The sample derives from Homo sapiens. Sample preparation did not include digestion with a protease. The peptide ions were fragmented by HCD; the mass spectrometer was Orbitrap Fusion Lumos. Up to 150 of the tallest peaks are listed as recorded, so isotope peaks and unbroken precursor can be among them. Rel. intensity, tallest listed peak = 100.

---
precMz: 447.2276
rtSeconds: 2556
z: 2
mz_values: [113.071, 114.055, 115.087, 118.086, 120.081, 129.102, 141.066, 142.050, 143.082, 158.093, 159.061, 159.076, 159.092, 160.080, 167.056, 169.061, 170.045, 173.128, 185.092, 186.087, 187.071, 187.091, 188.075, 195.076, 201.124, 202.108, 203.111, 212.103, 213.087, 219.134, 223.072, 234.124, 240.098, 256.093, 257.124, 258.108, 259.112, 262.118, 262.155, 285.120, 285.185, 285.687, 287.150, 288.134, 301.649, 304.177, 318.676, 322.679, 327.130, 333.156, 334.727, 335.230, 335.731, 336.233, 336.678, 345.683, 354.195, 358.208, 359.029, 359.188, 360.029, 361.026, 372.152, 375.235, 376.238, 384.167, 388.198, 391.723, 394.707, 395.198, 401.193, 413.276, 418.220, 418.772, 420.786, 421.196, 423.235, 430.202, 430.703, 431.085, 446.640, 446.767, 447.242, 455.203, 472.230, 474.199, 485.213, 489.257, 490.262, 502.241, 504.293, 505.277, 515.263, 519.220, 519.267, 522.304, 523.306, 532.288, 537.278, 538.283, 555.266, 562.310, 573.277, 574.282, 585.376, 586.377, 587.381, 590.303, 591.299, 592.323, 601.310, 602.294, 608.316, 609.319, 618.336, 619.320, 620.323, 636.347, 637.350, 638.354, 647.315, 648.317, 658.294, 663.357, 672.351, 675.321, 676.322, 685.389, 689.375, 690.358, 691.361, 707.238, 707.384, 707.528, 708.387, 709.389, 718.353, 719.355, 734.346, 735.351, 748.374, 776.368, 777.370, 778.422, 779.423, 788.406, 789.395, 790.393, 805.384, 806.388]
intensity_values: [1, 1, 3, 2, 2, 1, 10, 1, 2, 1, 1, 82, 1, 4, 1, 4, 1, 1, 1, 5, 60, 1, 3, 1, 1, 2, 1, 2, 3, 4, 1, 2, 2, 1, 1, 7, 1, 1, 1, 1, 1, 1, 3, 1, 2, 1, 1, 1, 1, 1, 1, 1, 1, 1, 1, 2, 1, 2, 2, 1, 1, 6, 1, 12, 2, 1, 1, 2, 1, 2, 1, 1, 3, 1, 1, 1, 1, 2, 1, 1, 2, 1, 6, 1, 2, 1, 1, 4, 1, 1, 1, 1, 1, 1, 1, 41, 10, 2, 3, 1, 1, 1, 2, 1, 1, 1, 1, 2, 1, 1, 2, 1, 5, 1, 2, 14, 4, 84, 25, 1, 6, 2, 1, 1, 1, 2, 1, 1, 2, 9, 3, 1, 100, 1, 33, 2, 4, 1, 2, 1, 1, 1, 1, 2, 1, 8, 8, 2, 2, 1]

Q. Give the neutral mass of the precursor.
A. Taking the proton mass 1.00728 off the m/z and then multiplying by 2 gives 892.441 Da.

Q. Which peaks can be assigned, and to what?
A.
118.086: y1 +V
219.134: y2 +T
375.235: y3 +R
522.304: y4 +F
636.347: y5 +N
318.676: y5^2+
707.384: y6 +A
354.195: y6^2+
778.422: y7 +A
187.071: b2 +DA
258.108: b3 +A
372.152: b4 +N
519.220: b5 +F
675.321: b6 +R
776.368: b7 +T
201.124: y2-H2O
358.208: y3-NH3
504.293: y4-H2O
505.277: y4-NH3
618.336: y5-H2O
619.320: y5-NH3
689.375: y6-H2O
690.358: y6-NH3
345.683: y6-NH3^2+
169.061: b2-H2O
240.098: b3-H2O
658.294: b6-NH3
159.076: a2
748.374: a7
115.087: internal AA-CO
143.082: internal AA
158.093: internal AN-CO
186.087: internal AN
234.124: internal NF-CO
257.124: internal AAN
262.118: internal NF
304.177: internal FR
333.156: internal ANF
418.220: internal NFR
489.257: internal ANFR
519.267: internal NFRT
120.081: immonium F
160.080: a2 13C
187.091: internal AN 13C
188.075: b2 13C
259.112: b3 13C
376.238: y3 13C
490.262: internal ANFR 13C
523.306: y4 13C
620.323: y5-NH3 13C
637.350: y5 13C
638.354: y5 13C2
676.322: b6 13C
691.361: y6-NH3 13C
708.387: y6 13C
709.389: y6 13C2
777.370: b7 13C
779.423: y7 13C

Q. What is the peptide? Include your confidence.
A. DAANFRTV
Probability correct: 99%
Runners-up: none close

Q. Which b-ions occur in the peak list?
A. b2, b3, b4, b5, b6 and b7.

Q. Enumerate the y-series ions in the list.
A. y1, y2, y3, y4, y5, y6 and y7.

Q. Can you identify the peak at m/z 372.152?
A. m/z 372.152, ion b4, the first 4 residues (DAAN), charge 1+.